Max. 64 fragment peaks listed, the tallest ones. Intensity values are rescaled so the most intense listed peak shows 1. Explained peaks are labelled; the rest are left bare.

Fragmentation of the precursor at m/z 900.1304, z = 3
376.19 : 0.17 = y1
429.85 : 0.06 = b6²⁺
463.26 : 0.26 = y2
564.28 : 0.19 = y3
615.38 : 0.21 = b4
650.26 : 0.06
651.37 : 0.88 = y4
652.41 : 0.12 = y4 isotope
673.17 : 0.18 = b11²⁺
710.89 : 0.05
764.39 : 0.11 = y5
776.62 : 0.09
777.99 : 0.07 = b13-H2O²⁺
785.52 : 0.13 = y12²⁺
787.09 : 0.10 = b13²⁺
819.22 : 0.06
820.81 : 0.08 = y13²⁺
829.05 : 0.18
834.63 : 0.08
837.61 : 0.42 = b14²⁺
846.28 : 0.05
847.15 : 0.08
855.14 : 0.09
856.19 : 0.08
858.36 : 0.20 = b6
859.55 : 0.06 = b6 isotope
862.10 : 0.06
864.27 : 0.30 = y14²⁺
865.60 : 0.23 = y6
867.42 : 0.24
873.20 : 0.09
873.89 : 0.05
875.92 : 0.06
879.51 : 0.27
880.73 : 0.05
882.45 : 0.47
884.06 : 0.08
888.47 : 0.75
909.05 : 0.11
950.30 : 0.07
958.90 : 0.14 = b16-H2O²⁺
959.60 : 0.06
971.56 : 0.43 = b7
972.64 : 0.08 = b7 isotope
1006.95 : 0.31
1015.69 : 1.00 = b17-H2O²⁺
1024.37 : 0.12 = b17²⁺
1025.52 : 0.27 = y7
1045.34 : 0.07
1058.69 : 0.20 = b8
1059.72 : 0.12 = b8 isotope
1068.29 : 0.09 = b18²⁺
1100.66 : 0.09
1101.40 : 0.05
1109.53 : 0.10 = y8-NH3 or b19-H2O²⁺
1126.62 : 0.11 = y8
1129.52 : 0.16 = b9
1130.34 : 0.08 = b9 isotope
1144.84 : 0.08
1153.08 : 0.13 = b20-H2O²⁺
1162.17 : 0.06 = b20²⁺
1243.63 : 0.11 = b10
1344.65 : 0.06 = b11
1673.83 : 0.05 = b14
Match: (tmt)-ISNANEISANTNNTC(cam)TISTSK(tmt) (near certain, 99%)
Mods: a TMT 6/10/11-plex tag on the N-terminus, carbamidomethylation on C15 and a TMT 6/10/11-plex tag on K21; Chemical formula: C104[13C]8H190N30[15N]2O42S; Theoretical neutral mass: 2697.3645 Da; Error: +1.8 ppm; Intensity explained: 65%; Cleavages seen: 15 of 20; Protein: SWI/SNF global transcription activator complex subunit SWP82 (SWP82, P43554); Location: 249-269; Species: Saccharomyces cerevisiae; Measured neutral mass: 2697.369 Da; Residues whose order the peaks leave open: I1-A4, N5-E6

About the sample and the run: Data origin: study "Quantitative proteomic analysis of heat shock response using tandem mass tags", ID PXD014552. Organism of origin: Saccharomyces cerevisiae. Conditions of this sample: run type: fraction series; method: TMT 2-plex, multinotch SPS-MS3, Orbitrap Fusion; fraction: super-fraction 2. The fragment scans are low resolution (about ±0.5 m/z).